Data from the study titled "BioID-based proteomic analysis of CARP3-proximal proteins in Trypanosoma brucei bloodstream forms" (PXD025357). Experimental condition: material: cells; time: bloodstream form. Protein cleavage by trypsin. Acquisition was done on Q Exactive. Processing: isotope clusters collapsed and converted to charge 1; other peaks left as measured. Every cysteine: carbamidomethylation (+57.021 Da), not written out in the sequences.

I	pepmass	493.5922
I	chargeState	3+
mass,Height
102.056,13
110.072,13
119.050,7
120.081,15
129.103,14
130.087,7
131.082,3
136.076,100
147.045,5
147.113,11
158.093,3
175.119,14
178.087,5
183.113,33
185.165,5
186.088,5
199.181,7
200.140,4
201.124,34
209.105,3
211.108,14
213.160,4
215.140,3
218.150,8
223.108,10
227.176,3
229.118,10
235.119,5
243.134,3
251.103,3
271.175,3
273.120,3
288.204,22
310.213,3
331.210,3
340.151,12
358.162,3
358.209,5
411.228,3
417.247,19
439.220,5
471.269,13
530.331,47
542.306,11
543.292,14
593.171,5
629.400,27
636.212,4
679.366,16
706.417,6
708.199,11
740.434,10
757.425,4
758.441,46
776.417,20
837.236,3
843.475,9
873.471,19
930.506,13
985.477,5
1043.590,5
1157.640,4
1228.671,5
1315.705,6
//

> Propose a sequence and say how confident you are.
YSANLSHFEVLAK (0.99)

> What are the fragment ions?
immonium E 102.056, immonium H 110.072, immonium F 120.081, y1-H2O 129.103, y1-NH3 130.087, immonium Y 136.076, y1 147.113, y2-H2O 200.140, y2-NH3 201.124, y2 218.150, a2 223.108, b2 251.103, y5-H2O++ 271.175, internal-SAN 273.120, y6 706.417, y7 843.475, y8 930.506, y9 1043.590, y10 1157.640, y11 1228.671, y12 1315.705